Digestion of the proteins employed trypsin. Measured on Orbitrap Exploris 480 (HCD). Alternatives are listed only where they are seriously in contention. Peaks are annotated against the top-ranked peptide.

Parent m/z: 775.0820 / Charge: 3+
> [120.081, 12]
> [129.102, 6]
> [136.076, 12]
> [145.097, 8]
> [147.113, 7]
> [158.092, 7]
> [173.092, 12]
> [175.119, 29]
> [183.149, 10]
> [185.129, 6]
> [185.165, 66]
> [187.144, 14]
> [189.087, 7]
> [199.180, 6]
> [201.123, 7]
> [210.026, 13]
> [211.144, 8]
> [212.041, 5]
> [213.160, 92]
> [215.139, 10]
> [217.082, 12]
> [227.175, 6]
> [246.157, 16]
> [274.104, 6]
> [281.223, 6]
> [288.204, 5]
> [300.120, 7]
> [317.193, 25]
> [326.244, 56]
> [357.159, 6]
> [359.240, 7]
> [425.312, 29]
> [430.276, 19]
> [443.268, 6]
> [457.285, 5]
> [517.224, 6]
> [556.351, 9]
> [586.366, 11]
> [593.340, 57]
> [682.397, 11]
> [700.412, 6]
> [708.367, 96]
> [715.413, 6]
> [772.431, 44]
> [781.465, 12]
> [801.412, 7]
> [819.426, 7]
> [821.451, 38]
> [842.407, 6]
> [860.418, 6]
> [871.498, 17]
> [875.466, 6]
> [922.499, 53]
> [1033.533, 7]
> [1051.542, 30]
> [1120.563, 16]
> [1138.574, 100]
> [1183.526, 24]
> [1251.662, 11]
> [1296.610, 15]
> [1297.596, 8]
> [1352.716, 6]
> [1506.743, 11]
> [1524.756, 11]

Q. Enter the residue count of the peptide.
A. The peptide is 22 residues long.

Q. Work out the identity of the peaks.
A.
y1 +R	175.12
y2 +A	246.16
y3 +A	317.19
y4 +L	430.28
y5 +Y	593.34
y6 +D	708.37
y7 +I	821.45
y8 +T	922.50
y9 +E	1051.54
y10 +S	1138.57
y11 +I	1251.66
y12 +T	1352.72
y14 +GD	1524.76
b2 +VI	213.16
b3 +I	326.24
b4 +V	425.31
b5 +M	556.35
b7 +GS	700.41
y1-NH3	158.09
y9-H2O	1033.53
y10-H2O	1120.56
y14-H2O	1506.74
b7-H2O	682.40
b8-H2O	781.47
a2	185.17
internal-LA	185.13
internal-TI-CO	187.14
internal-DT-CO	189.09
internal-II-CO	199.18
internal-IS	201.12
internal-TI	215.14
internal-DT	217.08
internal-II	227.18
internal-GDT	274.10
internal-IIVM	457.29
Imm-Y	136.08

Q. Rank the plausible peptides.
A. VIIVMGSVGDTISETIDYLAAR
Probability correct: 0.99
Runners-up: -

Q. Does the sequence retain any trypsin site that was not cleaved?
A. None present.

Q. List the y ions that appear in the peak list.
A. y1, y2, y3, y4, y5, y6, y7, y8, y9, y10, y11, y12 and y14.

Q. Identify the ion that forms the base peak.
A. m/z 1138.574 is assigned as y10, that is, the last 10 residues (SETIDYLAAR), charge 1+.